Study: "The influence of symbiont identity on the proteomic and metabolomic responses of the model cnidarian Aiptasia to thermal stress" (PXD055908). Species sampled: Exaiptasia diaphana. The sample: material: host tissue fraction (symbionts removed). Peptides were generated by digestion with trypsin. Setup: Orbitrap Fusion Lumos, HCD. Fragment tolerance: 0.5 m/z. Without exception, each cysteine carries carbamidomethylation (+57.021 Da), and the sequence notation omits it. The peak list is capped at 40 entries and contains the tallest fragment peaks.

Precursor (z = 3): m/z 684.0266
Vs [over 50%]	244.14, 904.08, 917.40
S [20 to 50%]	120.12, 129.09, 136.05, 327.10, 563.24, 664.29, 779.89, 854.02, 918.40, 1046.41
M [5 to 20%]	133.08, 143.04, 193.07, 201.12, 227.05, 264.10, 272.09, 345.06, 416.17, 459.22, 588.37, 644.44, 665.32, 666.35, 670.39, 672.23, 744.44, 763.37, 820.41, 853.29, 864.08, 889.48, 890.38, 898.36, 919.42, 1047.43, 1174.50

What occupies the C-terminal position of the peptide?
Arginine (R).

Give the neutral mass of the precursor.
The expression (m/z − 1.00728) × 3 evaluates to 2049.058 Da.

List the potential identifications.
  DQTFAEALKEPGVTFVAAR (99%)

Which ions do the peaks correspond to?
[(416.17, "y4"), (664.29, "y6"), (763.37, "y7"), (820.41, "y8"), (917.40, "y9"), (459.22, "y9(2+)"), (1046.41, "y10"), (1174.50, "y11"), (779.89, "y15(2+)"), (853.29, "y16(2+)"), (904.08, "y17(2+)"), (244.14, "b2"), (345.06, "b3"), (227.05, "b2-NH3"), (327.10, "b3-H2O"), (563.24, "y5 or b5"), (644.44, "y12(2+) or b12(2+)"), (744.44, "y14(2+) or b14(2+)"), (120.12, "F immonium"), (665.32, "y6 isotope"), (918.40, "y9 isotope"), (1047.43, "y10 isotope")]